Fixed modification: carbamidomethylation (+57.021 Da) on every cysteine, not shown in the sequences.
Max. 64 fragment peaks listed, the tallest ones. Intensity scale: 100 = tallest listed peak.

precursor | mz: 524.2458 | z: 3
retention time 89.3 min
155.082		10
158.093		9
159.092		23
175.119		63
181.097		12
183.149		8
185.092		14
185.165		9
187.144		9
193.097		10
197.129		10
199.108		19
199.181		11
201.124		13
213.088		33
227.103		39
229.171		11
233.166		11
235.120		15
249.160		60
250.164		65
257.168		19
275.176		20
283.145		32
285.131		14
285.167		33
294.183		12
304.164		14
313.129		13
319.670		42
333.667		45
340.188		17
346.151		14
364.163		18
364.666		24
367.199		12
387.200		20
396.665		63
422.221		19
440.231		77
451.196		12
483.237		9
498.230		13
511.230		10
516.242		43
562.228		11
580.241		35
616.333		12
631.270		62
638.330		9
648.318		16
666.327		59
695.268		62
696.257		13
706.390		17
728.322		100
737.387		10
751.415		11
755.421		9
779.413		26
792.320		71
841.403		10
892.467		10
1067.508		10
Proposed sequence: (+42.01)-LFHPELPDEM(+15.99)ER 85%
PTMs: acetylation on the N-terminus and oxidation on M10
Formula: C69H103N17O23S
Matched intensity: 59%
Bonds covered: 8 of 11
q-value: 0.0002
Neutral mass: 1569.716 Da
Order not fixed by the main ion series: L1-H3, P4-E5
Annotated peaks: y1 (175.12), y2 (304.16), y3 (451.20), y4 (580.24), y5 (695.27), y6 (792.32), y6^2 (396.67), b3 (440.23), b5 (666.33), b5^2 (333.67), b6 (779.41), y1-NH3 (158.09), y3-CH4SO (387.20), y4-CH4SO (516.24), y4-H2O (562.23), y5-CH4SO (631.27), y6-CH4SO (728.32), y6-CH4SO^2 (364.67), y7-CH4SO (841.40), y9-CH4SO (1067.51), b3-H2O (422.22), b5-H2O (648.32), a2 (275.18), a5 (638.33), a6 (751.42), int. PEL (340.19), int. HPE-H2O (346.15), int. HPE (364.16), int. FHPE (511.23)

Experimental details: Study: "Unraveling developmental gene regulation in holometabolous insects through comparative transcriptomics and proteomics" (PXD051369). Species sampled: Bombyx mori. Sample details: material: whole animal; time: pupa, day 3 post-pupation; stage: pupa. Digestion: trypsin. Instrument = Orbitrap Exploris 480; fragmentation = HCD.